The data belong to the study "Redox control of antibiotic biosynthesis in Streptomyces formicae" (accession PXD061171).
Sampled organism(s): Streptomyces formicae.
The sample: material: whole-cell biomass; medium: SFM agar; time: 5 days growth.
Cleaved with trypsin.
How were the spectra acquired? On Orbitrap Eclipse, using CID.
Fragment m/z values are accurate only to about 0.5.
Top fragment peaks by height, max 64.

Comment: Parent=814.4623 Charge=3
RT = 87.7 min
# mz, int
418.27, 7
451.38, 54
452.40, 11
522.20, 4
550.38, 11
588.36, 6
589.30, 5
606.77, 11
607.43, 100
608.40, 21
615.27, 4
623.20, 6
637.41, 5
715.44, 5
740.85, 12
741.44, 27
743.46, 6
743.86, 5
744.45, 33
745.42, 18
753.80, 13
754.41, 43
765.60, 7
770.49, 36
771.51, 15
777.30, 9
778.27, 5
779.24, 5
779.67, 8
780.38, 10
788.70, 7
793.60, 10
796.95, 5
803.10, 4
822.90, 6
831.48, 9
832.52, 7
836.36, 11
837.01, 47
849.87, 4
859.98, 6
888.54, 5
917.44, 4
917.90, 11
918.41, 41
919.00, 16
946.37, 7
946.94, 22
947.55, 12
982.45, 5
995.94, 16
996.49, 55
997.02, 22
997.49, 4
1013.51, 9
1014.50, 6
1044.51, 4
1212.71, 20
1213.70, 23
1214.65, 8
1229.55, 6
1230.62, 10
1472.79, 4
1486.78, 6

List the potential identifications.
#1 [TMTpro]-LGLGVSGPQVSEGWYGVK[TMTpro] (very high, 99%)

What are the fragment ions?
- b1, 418.27
- y1, 451.38
- y1 M+1, 452.40
- y2, 550.38
- b3, 588.36
- b10 2+, 606.77
- y3, 607.43
- y3 M+1, 608.40
- y8 2+, 615.27
- b13 2+, 743.46
- b5, 744.45
- b5 M+1, 745.42
- y4, 770.49
- y4 M+1, 771.51
- y11 2+, 777.30
- y12-H2O 2+, 796.95
- b6, 831.48
- b14 2+, 836.36
- b7, 888.54
- b15 2+, 918.41
- b16 2+, 946.94
- b17 2+, 996.49
- y6, 1013.51
- y6 M+1, 1014.50
- b10, 1212.71
- y8, 1229.55

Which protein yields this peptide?
Putative ATP/GTP-binding protein (KY5_1502c, A0A291Q429), residues 91 to 108; the same sequence is also encoded elsewhere (other genes: 1).

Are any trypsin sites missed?
No missed sites.